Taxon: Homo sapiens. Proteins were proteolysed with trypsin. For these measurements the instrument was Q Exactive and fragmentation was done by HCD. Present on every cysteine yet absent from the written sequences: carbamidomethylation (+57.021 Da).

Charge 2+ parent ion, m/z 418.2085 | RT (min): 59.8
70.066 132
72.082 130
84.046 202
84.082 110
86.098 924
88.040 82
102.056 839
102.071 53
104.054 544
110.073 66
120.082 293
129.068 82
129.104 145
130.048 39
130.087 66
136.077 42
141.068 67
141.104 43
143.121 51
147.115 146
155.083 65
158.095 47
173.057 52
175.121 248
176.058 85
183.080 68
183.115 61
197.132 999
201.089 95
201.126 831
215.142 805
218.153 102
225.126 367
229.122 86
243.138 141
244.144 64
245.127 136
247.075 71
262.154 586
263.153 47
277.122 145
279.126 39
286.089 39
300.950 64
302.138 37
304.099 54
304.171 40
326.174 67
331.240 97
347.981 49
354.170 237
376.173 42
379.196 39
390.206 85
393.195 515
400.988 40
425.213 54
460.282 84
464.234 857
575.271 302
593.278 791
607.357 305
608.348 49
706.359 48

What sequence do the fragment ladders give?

Neutral precursor mass: 834.402 Da, from m/z 418.2085 at charge 2+.

y series read C-terminus first; origin at water plus a proton (19.018):
y1 175.121: +156.103 = R
y2 262.154: +87.033 = S
y3 393.195: +131.041 = M
y4 464.234: +71.039 = A
y5 593.278: +129.044 = E
y6 706.359: +113.081 = L/I
Last y -> MH+ (whole peptide): 129.05 = E

Calculated mass 834.391 Da; matched peptide ELEAMSR. The mass differences alone cannot distinguish L from I.

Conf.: 99%
Identified fragments:
175.12 → y1 +R
262.15 → y2 +S
393.20 → y3 +M
464.23 → y4 +A
593.28 → y5 +E
706.36 → y6 +L
243.14 → b2 +EL
158.10 → y1-NH3
244.14 → y2-H2O
245.13 → y2-NH3
376.17 → y3-NH3
575.27 → y5-H2O
225.13 → b2-H2O
354.17 → b3-H2O
425.21 → b4-H2O
102.06 → a1
215.14 → a2
183.08 → int. EA-H2O
201.09 → int. EA
84.05 → E-H2O immonium
86.10 → L/I immonium
104.05 → M immonium